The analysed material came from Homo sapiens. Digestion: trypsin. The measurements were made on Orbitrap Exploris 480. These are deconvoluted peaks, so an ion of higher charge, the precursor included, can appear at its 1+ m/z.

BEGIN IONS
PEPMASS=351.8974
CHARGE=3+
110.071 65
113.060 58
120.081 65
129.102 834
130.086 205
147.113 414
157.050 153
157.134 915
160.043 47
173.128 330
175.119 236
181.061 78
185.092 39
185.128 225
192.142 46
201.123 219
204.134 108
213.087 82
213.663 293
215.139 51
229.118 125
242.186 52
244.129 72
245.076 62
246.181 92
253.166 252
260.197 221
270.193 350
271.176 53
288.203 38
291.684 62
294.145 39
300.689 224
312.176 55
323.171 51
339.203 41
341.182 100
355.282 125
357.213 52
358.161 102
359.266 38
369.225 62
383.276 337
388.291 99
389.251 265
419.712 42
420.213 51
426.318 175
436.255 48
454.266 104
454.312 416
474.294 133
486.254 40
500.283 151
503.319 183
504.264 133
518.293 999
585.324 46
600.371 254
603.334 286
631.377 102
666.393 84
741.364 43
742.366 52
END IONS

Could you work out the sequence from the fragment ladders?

With m/z 351.8974 and charge 3+, the precursor has a neutral mass of 1052.670 Da.

y series (read from the C-terminus; start 19.018, water plus a proton):
y1 147.113: +128.095 = K
y2 260.197: +113.084 = L/I
y3 388.291: +128.094 = K
y4 503.319: +115.028 = D
y5 600.371: +97.052 = P
Taking the last y ion from MH+ leaves 453.31 = unidentified residues

b ions: N-terminus first, starting mass one proton (1.007):
b2 270.193: +269.186 = a gap that may be L/I + R (this step gives no order)
b3 383.276: +113.083 = L/I
b4 454.312: +71.036 = A
b6 666.393: +212.081 = a gap that may be D + P (this step gives no order)
Mass difference, last b ion to MH+ minus H2O: 369.27 = unidentified residues

These singly charged ions give only part of the sequence: [269.186]LAPDKLK. L is written for L/I.

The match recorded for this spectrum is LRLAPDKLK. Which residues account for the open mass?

269.186: LR, 269.185 by calculation
The whole peptide comes to 1052.671 Da, against 1052.670 measured.

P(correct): 99%
Fragment matches:
- y_1, 147.113
- y_2, 260.197
- y_3, 388.291
- y_4, 503.319
- y_5, 600.371
- y_5(2+), 300.689
- b_2, 270.193
- b_3, 383.276
- b_3(2+), 192.142
- b_4, 454.312
- b_6, 666.393
- y_1-H2O, 129.102
- y_1-NH3, 130.086
- y_2-H2O, 242.186
- y_5-H2O(2+), 291.684
- b_2-NH3, 253.166
- a_3, 355.282
- a_4, 426.318
- int PDK, 341.182
- int DKL, 357.213
- int PDKL, 454.266